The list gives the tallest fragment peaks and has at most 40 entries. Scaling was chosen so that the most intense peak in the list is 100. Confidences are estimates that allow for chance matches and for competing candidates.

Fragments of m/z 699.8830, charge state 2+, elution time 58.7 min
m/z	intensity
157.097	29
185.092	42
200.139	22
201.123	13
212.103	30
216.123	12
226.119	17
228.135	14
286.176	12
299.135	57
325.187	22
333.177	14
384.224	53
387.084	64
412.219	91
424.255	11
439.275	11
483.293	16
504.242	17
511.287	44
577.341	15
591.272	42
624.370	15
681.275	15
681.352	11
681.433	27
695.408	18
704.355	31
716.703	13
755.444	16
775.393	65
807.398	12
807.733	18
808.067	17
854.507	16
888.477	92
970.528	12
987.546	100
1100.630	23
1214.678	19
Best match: SPNIVIALSGNKAD
Est. probability: 99%
PTMs: none
Bond coverage: 9 of 13
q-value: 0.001
Protein match: Ras-related protein Rab-5A (RAB5A, P20339)
Residues: 123-136
Organism: Homo sapiens
Order not fixed by the main ion series: S1-P2, G10-N11, K12-D14
Fragment annotation: 333.177 y3+, 504.242 y5+, 591.272 y6+, 704.355 y7+, 775.393 y8+, 888.477 y9+, 987.546 y10+, 1100.630 y11+, 1214.678 y12+, 185.092 b2+, 299.135 b3+, 412.219 b4+, 511.287 b5+, 624.370 b6+, 695.408 b7+, 970.528 y10-NH3+, 157.097 a2+, 384.224 a4+, 483.293 a5+, 200.139 internal KA, 201.123 internal LS, 212.103 internal PN, 228.135 internal NI, 325.187 internal PNI, 424.255 internal PNIV

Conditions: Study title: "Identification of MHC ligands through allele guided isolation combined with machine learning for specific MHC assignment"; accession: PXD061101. In terms of species, the sample is from Homo sapiens. Sample conditions: strain: LP-1; material: cell line MHC class I immunopeptides; extract: 35% acetonitrile C18 elution. These are peptides measured without any protease digest. The measurements used Q Exactive as the mass spectrometer and HCD for fragmentation.